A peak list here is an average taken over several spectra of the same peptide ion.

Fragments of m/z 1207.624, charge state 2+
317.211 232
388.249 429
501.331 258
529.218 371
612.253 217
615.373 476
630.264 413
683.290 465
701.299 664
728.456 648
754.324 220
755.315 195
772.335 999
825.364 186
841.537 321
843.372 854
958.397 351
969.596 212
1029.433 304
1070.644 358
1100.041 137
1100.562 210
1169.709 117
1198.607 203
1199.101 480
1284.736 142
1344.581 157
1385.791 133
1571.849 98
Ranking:
1) DVGQETAAADATDVTQILNLAVAK, confident
Modified residues: none
Matched intensity: 99%
Order taken from the database: D1-V2, G3-E5, V22-K24
Assigned peaks: y_3 (317.211); y_4 (388.249); y_5 (501.331); b_5 (529.218); b_6-H2O (612.253); y_6 (615.373); b_6 (630.264); b_7-H2O (683.290); b_7 (701.299); y_7 (728.456); b_8-H2O (754.324); b_8-NH3 (755.315); b_8 (772.335); b_9-H2O (825.364); y_8 (841.537); b_9 (843.372); b_10 (958.397); y_9 (969.596); b_11 (1029.433); y_10 (1070.644); y_22++ (1100.562); y_11 (1169.709); parent-H2O++ (1198.607); parent-NH3++ (1199.101); y_12 (1284.736); b_14 (1344.581); y_13 (1385.791); y_15 (1571.849)

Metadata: The biological material was derived from Zea mays. The peptide ions were fragmented by CID.